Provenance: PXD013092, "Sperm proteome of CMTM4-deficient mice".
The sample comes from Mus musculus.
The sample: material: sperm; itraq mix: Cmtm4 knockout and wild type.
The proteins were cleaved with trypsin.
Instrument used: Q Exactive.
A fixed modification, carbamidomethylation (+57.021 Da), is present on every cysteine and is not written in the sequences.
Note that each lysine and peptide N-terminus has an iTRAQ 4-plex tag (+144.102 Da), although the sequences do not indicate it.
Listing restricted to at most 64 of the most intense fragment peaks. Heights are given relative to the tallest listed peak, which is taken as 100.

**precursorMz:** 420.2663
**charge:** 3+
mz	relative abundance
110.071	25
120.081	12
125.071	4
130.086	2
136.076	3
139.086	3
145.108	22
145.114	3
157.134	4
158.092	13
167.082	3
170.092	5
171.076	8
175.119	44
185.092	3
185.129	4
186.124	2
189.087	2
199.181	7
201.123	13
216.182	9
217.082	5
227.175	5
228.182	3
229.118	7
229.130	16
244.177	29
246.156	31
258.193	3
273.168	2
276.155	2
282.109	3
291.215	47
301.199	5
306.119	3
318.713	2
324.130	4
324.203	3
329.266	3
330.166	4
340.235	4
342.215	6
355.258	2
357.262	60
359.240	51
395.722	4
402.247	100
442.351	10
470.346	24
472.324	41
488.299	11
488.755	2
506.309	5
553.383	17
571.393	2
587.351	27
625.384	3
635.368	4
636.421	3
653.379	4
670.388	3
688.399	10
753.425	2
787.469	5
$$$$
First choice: VLITTDLLAR (99%)
Backbone bonds with an ion: 9 of 9; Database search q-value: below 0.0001; Precursor neutral mass: 1257.777 Da; Order not shown by the fragments: none
Identified fragments: 145.108 -> intact tag, 157.134 -> LA-CO internal, 158.092 -> y1-NH3, 175.119 -> y1, 185.129 -> LA internal, 189.087 -> TD-CO internal, 199.181 -> LI-CO internal, 201.123 -> DL-CO internal, 216.182 -> a1, 217.082 -> TD internal, 227.175 -> LI internal, 229.118 -> DL internal, 229.130 -> y2-NH3, 244.177 -> b1, 246.156 -> y2, 329.266 -> a2, 330.166 -> TDL internal, 342.215 -> y3-NH3, 357.262 -> b2, 359.240 -> y3, 442.351 -> a3, 470.346 -> b3, 472.324 -> y4, 553.383 -> b4-H2O, 571.393 -> b4, 587.351 -> y5, 670.388 -> y6-H2O, 688.399 -> y6, 787.469 -> b6